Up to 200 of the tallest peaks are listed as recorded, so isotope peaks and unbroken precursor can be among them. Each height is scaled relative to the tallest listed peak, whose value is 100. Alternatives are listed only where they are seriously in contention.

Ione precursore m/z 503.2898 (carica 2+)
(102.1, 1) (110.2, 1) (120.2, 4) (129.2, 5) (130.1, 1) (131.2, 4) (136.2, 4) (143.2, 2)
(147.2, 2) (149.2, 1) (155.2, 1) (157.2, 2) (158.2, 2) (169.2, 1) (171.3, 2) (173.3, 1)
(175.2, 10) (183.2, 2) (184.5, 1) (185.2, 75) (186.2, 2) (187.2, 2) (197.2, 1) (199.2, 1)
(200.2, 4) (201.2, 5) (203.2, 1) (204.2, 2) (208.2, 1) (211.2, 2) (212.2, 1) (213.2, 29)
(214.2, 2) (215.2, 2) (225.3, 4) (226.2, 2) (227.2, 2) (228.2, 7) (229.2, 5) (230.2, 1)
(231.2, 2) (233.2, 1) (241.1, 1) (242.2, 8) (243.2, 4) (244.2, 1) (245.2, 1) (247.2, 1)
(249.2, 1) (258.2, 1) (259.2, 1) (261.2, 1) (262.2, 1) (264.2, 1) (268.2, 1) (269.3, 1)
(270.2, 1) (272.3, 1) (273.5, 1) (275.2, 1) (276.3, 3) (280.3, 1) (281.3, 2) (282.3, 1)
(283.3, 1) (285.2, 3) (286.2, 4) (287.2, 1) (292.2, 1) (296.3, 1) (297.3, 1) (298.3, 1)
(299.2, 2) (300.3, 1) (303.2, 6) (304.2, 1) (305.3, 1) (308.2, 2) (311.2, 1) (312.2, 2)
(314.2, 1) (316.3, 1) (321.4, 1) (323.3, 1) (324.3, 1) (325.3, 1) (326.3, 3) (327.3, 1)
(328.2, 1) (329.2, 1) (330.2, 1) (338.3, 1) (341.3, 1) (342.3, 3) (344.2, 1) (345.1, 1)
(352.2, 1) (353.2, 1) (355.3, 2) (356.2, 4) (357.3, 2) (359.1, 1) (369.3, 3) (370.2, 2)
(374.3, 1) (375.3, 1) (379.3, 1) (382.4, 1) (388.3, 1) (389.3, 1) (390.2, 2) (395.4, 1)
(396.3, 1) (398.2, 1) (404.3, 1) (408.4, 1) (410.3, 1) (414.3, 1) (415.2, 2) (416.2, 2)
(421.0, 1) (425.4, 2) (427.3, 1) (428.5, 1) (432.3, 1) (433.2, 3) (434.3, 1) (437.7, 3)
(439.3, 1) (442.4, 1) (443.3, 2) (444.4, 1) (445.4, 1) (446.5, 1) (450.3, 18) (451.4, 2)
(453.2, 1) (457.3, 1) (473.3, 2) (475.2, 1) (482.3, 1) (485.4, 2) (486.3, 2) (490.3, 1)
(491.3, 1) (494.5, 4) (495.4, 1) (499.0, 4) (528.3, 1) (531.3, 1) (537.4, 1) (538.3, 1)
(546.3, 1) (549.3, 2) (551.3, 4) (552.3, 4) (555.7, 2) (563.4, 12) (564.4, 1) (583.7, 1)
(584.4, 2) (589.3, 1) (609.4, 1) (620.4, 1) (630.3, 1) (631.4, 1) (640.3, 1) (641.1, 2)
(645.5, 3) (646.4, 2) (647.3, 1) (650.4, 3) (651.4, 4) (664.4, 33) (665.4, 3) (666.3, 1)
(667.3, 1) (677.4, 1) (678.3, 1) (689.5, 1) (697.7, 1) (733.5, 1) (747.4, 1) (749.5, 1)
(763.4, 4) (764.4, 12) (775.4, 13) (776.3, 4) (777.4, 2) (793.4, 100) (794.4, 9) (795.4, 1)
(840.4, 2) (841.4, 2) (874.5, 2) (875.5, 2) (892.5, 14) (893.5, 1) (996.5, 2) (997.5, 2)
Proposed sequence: LVETLFQR
Probability: 0.99
Formula: C46H76N12O13; Theoretical neutral mass: 1004.5655 Da; Precursor error: -0.4 ppm; Bond coverage: 7 of 7; Measured neutral mass: 1004.565 Da
Annotation:
y1 175.2
y2 303.2
y3 450.3
y4 563.4
y5 664.4
y6 793.4
y7 892.5
b2 213.2
b3 342.3
y2-H2O 285.2
y2-NH3 286.2
y3-NH3 433.2
y6-H2O 775.4
b4-H2O 425.4
a2 185.2
imm(F) 120.2
y3-NH3+i 434.3
y3+i 451.4
y4+i 564.4
y5+i 665.4
y6+i 794.4
y7+i 893.5

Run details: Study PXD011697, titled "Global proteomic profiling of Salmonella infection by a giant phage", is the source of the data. The sample: organism: Salmonella enterica serovar Typhimurium; material: cells; medium: M9CA medium with glucose. The sample was digested using trypsin. The spectra were recorded on Orbitrap Fusion Lumos. Fragment masses are of low resolution, good to about 0.5 m/z.